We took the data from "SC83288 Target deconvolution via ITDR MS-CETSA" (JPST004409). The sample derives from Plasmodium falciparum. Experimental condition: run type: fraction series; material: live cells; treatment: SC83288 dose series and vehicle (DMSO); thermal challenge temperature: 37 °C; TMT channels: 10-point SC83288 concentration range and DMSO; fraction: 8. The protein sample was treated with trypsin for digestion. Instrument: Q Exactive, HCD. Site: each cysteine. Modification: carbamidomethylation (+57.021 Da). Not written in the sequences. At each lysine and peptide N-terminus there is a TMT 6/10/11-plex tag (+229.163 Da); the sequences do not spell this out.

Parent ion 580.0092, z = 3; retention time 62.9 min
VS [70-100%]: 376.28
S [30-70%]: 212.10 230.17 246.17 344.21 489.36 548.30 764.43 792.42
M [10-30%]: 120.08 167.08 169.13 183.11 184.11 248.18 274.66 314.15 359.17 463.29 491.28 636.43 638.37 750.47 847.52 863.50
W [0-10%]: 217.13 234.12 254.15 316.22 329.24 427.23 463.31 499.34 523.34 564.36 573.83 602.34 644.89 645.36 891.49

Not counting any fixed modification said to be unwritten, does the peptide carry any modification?
Negative.

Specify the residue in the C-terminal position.
Lysine [K].

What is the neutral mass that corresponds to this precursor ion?
1737.006 Da, which is the difference m/z − 1.00728 multiplied by 3.

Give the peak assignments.
376.28 (y1), 489.36 (y2), 636.43 (y3), 750.47 (y4), 847.52 (y5), 344.21 (b1), 491.28 (b2), 548.30 (b3), 645.36 (b4), 792.42 (b5), 891.49 (b6), 316.22 (a1), 463.29 (a2), 764.43 (a5), 863.50 (a6), 184.11 (int(PN-CO)), 212.10 (int(PN)), 359.17 (int(PNF)), 120.08 (immonium F), 230.17 (tag ion)

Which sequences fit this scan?
NFGPFVPNFLK
Confidence: almost certain

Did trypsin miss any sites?
No.